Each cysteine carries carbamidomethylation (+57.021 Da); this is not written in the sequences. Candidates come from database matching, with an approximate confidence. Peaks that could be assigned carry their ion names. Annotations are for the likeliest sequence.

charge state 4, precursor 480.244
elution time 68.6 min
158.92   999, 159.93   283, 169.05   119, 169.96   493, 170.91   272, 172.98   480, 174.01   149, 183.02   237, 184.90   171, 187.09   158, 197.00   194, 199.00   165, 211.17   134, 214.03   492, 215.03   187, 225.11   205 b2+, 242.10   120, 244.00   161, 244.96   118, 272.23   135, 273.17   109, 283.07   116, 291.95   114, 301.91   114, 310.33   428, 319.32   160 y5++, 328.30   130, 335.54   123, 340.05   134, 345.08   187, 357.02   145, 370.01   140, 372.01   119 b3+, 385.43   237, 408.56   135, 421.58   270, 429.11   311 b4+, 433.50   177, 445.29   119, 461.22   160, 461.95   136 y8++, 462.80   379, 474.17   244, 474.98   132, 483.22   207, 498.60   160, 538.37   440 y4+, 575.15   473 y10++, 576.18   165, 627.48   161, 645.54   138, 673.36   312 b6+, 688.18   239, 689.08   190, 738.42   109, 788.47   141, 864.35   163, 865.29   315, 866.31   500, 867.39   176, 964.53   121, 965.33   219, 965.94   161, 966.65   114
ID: SHFGPFPLLTSPVEM(ox)SR
P(correct): 0.98
Mods: oxidation on M15; Chemical formula: C87H132N22O25S; Calculated monoisotopic mass: 1916.9455 Da; Bond coverage: 8 of 16

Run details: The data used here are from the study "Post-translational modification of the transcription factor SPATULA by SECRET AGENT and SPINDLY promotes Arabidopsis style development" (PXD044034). The origin of the sample is Arabidopsis thaliana. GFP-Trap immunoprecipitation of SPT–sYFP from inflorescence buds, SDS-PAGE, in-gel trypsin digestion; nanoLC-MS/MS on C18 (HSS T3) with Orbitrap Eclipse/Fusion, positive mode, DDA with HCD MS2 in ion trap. Experimental condition: material: inflorescence. Proteins were digested with trypsin. Ion dissociation was performed by HCD. Low-resolution MS/MS; allow 0.5 m/z on fragment masses.